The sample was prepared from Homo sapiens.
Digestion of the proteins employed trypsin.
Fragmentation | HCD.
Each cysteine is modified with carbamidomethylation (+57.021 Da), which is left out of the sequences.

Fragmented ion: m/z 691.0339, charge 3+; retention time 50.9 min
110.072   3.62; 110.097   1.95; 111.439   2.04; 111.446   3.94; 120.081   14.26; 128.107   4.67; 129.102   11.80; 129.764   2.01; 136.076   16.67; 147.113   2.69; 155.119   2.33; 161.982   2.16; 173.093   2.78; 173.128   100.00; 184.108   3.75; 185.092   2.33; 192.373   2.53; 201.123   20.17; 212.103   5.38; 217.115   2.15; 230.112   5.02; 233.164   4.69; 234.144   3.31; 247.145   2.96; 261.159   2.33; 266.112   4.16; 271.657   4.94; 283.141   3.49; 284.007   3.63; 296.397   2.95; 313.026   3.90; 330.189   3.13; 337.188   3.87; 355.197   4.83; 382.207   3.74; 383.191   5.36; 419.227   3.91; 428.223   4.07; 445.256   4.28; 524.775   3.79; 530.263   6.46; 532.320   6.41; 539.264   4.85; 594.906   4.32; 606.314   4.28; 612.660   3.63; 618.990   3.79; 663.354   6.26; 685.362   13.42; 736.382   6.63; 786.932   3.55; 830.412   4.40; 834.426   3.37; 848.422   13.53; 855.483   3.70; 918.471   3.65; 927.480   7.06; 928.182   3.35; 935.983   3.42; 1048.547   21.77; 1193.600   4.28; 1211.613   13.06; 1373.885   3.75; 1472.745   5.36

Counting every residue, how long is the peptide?
A total of 18 residues.

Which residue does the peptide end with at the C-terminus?
K (lysine).

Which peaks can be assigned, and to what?
147.113 y1 +K | 234.144 y2 +S | 428.223 y4 +GH | 685.362 y6 +KE | 848.422 y7 +Y | 1048.547 y9 +SL | 524.775 y9++ | 1211.613 y10 +Y | 606.314 y10++ | 736.382 y12++ +FL | 935.983 y16++ | 201.123 b2 +TV | 129.102 y1-H2O | 217.115 y2-NH3 | 539.264 y5-H2O | 830.412 y7-H2O | 1193.600 y10-H2O | 927.480 y16-NH3++ | 173.128 a2 | 173.093 internal TA | 212.103 internal QT-H2O | 230.112 internal QT | 233.164 internal FL-CO | 247.145 internal VF | 261.159 internal FL | 419.227 internal TAVF | 110.072 imm H | 120.081 imm F | 136.076 imm Y

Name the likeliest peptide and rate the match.
TVQTAVFLYSLYKEGHSK - 98%

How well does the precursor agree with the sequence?
The expected m/z is 691.0335, making the error +0.6 ppm.

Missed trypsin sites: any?
The chain stayed uncut after K13, which makes 1.

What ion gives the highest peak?
m/z 173.128: a2, the first 2 residues (TV), charge 1+, minus CO.

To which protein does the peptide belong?
Chromodomain-helicase-DNA-binding protein 4 (CHD4, Q14839), residues 758 to 775.